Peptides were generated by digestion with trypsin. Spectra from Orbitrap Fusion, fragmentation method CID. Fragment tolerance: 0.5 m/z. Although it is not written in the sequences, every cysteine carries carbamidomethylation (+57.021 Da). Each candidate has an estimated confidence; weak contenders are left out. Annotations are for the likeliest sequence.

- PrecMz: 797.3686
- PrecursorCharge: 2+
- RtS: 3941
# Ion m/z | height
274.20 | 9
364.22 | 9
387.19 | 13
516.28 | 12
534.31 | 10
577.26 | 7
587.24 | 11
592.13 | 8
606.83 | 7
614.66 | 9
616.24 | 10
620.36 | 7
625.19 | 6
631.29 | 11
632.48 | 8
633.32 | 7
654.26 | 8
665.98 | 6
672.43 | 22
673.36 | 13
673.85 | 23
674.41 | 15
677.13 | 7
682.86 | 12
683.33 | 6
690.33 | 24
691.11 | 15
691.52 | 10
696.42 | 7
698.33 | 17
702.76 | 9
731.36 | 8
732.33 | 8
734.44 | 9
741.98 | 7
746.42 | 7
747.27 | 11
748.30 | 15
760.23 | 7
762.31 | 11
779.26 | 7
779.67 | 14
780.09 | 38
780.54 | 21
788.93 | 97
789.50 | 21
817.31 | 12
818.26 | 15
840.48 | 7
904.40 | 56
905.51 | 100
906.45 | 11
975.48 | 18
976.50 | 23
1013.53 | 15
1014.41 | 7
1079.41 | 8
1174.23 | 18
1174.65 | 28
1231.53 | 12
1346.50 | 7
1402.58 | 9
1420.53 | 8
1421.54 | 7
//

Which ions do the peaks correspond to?
274.20	y_2 +VR
387.19	y_3 +L
516.28	y_4 +E
631.29	y_5 +D
746.42	y_6 +D
817.31	y_7 +A
904.40	y_8 +S
975.48	y_9 +A
587.24	y_11(2+) +PT
616.24	y_12(2+) +G
364.22	b_3 +FTD
690.33	b_7
606.83	y_12-H2O(2+)

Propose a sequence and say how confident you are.
FTDGPTASADDELVR
Chance of being right: 0.99
Lower-ranked matches: n/a